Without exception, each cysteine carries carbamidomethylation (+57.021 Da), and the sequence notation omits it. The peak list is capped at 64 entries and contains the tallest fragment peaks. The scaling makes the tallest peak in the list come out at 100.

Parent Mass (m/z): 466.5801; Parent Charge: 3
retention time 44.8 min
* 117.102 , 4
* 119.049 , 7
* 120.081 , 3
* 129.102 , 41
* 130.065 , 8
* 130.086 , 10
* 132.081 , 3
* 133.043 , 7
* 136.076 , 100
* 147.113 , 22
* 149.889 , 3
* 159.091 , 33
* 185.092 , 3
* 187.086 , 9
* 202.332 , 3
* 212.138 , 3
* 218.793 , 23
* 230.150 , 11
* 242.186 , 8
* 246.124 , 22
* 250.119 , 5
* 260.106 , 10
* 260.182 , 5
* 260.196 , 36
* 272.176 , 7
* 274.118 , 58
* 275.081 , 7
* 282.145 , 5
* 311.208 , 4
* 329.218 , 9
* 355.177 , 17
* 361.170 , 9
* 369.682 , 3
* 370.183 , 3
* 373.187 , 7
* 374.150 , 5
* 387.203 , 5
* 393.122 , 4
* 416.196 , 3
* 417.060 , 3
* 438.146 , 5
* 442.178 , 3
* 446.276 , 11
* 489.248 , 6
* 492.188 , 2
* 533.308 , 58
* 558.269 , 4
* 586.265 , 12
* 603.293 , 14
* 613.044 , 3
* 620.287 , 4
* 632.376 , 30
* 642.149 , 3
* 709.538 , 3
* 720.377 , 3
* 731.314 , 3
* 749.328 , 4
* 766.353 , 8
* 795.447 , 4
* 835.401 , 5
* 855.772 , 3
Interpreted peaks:
| m/z | ion |
|---|---|
| 147.113 | y1+ |
| 260.196 | y2+ |
| 446.276 | y3+ |
| 533.308 | y4+ |
| 632.376 | y5+ |
| 795.447 | y6+ |
| 230.150 | b2+ |
| 329.218 | b3+ |
| 489.248 | b4+ |
| 603.293 | b5+ |
| 766.353 | b6+ |
| 129.102 | y1-H2O+ |
| 130.086 | y1-NH3+ |
| 242.186 | y2-H2O+ |
| 212.138 | b2-H2O+ |
| 311.208 | b3-H2O+ |
| 586.265 | b5-NH3+ |
| 749.328 | b6-NH3+ |
| 246.124 | internal SW-CO |
| 260.106 | internal VC |
| 274.118 | internal SW |
| 275.081 | internal CN |
| 355.177 | internal VSW-H2O |
| 373.187 | internal VSW |
| 374.150 | internal VCN |
| 387.203 | internal SWI |
| 438.146 | internal CNY |
| 133.043 | immonium C(cam) |
| 136.076 | immonium Y |
| 159.091 | immonium W |
Rank 1: TKVCNYVSWIK (high, 99%)
Formula: C64H100N16O17S | Calculated monoisotopic mass: 1396.7173 Da | Matched intensity: 79% | Cleavages seen: 9 of 10 | Protein match: Serine protease 1 (PRSS1, P00760) | Location: 230-240 | Observed mass: 1396.718 Da | Residues whose order the peaks leave open: T1-K2

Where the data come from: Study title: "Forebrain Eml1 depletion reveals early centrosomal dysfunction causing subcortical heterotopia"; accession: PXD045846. Sample species: Mus musculus. The study maps the proximity interactome of EML1, a gene linked to subcortical heterotopia, and how it changes with the heterotopia-associated T243A mutation. Neuro2A cells expressing BioID-tagged wild-type EML1 or EML1 T243A, or untransfected control cells, were labelled with biotin, and biotinylated proteins were enriched on streptavidin and identified by LC-MS/MS in three independent sets. The sample: strain: Neuro2A; material: cells; genotype: BioID-EML1 T243A mutant; treatment: biotin; dose: 0.05 mM; extract: streptavidin pull-down of biotinylated proteins. The protein sample was treated with trypsin for digestion. Fragment spectra were generated by HCD and measured on Q Exactive.